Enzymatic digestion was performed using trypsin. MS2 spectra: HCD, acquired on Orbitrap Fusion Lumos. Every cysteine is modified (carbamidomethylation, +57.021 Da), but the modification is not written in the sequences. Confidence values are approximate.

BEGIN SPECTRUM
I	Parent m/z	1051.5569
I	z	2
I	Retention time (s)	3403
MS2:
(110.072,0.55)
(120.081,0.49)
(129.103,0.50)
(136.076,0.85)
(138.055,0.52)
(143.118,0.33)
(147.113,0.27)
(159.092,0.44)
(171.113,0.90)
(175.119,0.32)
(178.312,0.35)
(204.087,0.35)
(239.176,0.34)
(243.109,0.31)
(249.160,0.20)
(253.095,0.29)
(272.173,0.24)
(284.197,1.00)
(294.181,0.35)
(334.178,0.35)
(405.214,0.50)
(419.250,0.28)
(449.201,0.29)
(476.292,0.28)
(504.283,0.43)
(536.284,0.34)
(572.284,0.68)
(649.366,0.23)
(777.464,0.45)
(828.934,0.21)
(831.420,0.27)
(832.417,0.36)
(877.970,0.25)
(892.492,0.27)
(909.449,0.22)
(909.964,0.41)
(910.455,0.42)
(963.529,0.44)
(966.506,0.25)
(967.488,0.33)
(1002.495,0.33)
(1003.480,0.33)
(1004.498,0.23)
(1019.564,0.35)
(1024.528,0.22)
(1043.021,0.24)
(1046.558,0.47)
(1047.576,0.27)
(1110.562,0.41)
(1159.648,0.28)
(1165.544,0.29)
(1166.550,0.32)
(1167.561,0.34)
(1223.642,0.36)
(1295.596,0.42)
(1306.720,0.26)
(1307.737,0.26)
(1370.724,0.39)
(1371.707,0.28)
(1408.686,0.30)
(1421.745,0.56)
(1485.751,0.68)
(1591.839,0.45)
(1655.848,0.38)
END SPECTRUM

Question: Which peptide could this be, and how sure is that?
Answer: VALYGIDFLM[+15.9949]ADKLNQFK
Probability correct: 99%

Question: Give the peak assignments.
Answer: 120.081 is imm. F, 129.103 is y1-18, 136.076 is imm. Y, 143.118 is a2, 147.113 is y1, 171.113 is b2, 243.109 is int(NQ), 284.197 is b3, 294.181 is y2, 334.178 is int(LYG), 405.214 is y3-17, 449.201 is int(YGID), 476.292 is a5, 504.283 is b5, 536.284 is y4, 649.366 is y5, 777.464 is y6, 832.417 is b15-17^2, 892.492 is y7, 909.964 is y15^2, 963.529 is y8, 966.506 is y16^2, 1019.564 is parent-64^2, 1110.562 is y9, 1159.648 is y10-64, 1223.642 is y10, 1306.720 is y11-64, 1370.724 is y11, 1421.745 is y12-64, 1485.751 is y12, 1655.848 is y14

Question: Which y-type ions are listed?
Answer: y1, y2, y4, y5, y6, y7, y8, y9, y10, y11, y12, y14, y15 and y16.

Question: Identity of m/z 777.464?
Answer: At m/z 777.464: y6, corresponding to the last 6 residues (KLNQFK), charge 1+.

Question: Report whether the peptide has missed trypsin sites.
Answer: Yes, 1: after K13.

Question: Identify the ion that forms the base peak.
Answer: Ion: b3. m/z: 284.197. Corresponds to the first 3 residues (VAL), charge 1+.